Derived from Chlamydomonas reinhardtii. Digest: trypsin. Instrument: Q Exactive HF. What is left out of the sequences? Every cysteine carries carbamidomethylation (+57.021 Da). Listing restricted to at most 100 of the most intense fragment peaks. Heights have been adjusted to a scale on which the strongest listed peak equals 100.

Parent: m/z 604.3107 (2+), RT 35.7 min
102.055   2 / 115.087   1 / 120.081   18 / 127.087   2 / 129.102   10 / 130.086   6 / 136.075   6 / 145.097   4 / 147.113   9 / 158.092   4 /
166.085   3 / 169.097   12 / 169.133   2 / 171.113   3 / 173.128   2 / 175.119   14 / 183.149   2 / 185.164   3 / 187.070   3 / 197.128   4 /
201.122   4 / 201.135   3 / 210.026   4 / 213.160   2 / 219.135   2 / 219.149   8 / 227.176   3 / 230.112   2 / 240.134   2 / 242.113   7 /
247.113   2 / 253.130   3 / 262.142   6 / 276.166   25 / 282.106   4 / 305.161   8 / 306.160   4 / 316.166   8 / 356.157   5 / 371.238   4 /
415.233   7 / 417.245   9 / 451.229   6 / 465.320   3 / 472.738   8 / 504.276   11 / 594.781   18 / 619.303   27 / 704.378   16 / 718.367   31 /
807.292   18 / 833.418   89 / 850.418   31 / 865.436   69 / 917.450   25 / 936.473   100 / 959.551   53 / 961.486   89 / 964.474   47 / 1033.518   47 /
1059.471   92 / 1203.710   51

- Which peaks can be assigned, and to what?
  102.055,immonium E
120.081,immonium F
158.092,y1-17
175.119,y1
219.149,a2
306.160,y2
472.738,y8-17^2
704.378,y6
833.418,y7
961.486,y8
1033.518,b9

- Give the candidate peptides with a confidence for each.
  #1 VFQEGDIIMR: strong

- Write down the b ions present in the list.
  b9.